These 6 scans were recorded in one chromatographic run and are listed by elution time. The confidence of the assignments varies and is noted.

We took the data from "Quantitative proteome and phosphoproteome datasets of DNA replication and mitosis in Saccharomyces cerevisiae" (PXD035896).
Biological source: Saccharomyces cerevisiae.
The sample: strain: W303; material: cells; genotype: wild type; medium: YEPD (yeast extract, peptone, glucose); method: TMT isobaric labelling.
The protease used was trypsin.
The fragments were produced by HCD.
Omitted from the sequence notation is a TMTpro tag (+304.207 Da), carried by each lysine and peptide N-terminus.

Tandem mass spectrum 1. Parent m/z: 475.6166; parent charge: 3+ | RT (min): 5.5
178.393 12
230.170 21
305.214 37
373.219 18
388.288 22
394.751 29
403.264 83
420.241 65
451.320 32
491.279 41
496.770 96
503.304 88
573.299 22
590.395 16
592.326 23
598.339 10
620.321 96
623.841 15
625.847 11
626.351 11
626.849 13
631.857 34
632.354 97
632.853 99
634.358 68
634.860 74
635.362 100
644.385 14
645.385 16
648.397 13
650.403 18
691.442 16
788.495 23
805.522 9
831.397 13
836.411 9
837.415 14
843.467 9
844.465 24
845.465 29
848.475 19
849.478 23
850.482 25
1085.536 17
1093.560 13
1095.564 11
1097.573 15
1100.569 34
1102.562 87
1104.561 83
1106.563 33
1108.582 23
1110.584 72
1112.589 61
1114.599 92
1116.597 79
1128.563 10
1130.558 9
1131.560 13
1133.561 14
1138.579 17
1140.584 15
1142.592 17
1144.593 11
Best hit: DAEPTRK, long shot, 30%
Neutral mass: 1423.828 Da
What each peak is: 305.214 tag ion, 394.751 y4-17^2, 403.264 y4^2, 420.241 b1, 451.320 y1, 491.279 b2, 503.304 y6^2, 590.395 y2-17, 592.326 a3, 620.321 b3, 691.442 y3-17, 788.495 y4-17, 805.522 y4

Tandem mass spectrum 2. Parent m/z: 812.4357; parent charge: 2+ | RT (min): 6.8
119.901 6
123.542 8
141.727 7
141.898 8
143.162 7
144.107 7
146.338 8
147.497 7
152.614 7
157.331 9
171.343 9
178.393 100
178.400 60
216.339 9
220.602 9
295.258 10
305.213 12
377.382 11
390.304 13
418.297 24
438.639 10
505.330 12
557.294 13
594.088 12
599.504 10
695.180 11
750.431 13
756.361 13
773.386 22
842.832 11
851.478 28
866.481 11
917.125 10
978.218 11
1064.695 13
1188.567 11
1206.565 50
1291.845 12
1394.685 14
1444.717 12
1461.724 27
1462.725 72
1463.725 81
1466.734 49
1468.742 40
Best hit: ISSASTPQTSQGR, likely, 70%
Neutral mass: 1622.857 Da
What each peak is: 305.213 tag ion, 390.304 a1, 418.297 b1, 505.330 b2, 750.431 b5, 756.361 y7-17, 773.386 y7, 851.478 b6, 1188.567 y12-18, 1206.565 y12

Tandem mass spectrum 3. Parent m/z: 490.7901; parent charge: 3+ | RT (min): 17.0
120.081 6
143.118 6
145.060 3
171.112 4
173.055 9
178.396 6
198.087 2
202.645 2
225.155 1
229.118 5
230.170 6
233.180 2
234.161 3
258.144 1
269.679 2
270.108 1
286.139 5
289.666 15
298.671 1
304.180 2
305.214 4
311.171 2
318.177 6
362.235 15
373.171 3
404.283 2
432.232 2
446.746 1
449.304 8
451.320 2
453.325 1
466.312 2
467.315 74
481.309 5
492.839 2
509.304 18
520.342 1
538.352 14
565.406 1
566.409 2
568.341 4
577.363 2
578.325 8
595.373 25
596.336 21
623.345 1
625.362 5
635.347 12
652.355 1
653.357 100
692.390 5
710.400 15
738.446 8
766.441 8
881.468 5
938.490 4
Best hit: no confident match
Neutral mass: 1469.348 Da

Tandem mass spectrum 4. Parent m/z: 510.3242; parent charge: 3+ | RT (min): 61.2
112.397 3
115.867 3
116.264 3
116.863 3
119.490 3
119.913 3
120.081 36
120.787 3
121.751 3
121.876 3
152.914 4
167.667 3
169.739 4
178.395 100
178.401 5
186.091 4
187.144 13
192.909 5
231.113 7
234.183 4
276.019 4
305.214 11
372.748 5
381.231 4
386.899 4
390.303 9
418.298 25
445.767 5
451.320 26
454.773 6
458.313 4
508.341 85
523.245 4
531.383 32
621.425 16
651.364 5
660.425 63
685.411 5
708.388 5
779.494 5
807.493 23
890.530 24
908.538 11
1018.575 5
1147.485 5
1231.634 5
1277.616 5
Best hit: IIEFTLGK, near certain, 98%
Precursor mass error: -0.9 ppm; Bonds covered: 7 of 7; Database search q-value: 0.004; Source protein: Uncharacterized protein YMR209C (YMR209C, Q03648); Protein positions: 147-154; Species: Saccharomyces cerevisiae; Neutral mass: 1527.951 Da
What each peak is: 120.081 imm F, 305.214 tag ion, 390.303 a1, 418.298 b1, 451.320 y1, 508.341 y2, 531.383 b2, 621.425 y3, 660.425 b3, 779.494 a4, 807.493 b4, 890.530 b5-18, 908.538 b5

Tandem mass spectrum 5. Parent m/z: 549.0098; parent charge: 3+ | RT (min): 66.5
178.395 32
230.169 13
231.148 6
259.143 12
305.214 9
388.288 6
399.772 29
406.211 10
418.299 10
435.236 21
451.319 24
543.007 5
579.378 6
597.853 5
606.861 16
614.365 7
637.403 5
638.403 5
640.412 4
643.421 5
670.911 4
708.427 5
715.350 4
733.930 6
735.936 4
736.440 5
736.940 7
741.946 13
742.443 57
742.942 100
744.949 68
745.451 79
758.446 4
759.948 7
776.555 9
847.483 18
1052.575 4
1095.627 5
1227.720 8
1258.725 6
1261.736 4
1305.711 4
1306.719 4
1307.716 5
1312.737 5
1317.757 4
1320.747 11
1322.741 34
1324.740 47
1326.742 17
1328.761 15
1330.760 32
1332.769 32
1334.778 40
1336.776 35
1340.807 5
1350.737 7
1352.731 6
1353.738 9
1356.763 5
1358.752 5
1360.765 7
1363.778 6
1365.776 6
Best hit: not identified
Neutral mass: 1644.008 Da

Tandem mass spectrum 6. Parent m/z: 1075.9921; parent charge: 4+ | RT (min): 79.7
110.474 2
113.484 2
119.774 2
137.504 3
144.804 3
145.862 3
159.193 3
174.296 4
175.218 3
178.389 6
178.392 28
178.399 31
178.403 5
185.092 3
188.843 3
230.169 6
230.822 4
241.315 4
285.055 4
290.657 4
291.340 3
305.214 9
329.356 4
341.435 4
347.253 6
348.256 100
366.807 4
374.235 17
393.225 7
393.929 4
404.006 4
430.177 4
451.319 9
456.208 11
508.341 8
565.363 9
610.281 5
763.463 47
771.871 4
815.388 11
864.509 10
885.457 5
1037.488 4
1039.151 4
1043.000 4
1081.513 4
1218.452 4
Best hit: not identified
Neutral mass: 4299.939 Da